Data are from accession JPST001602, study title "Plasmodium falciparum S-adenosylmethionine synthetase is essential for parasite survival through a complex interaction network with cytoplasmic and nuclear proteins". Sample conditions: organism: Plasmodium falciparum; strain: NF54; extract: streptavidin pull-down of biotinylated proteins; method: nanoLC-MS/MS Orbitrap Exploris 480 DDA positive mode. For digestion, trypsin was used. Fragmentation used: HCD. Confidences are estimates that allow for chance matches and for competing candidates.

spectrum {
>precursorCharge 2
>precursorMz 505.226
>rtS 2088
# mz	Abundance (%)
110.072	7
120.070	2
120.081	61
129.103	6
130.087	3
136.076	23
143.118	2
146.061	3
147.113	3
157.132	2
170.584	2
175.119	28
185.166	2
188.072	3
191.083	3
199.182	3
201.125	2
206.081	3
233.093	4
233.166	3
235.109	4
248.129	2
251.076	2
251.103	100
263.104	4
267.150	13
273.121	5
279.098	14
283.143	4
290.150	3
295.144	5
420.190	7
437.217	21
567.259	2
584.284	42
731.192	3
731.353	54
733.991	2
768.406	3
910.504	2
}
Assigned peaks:
* 175.119 = y1
* 290.150 = y2
* 437.217 = y3
* 584.284 = y4
* 731.353 = y5
* 279.098 = b2
* 273.121 = y2-NH3
* 420.190 = y3-NH3
* 567.259 = y4-NH3
* 251.103 = a2
* 235.109 = FD-CO internal
* 263.104 = FD internal
* 267.150 = FF-CO internal
* 295.144 = FF internal
* 120.081 = imm(F)
* 136.076 = imm(Y)
Best candidate: DYFFFDR
Confidence: very strong
Modifications: none; Matched intensity: 85%; Bond coverage: 5 of 6; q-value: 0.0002; Precursor neutral mass: 1008.437 Da; Stretches of unproven order: D1-Y2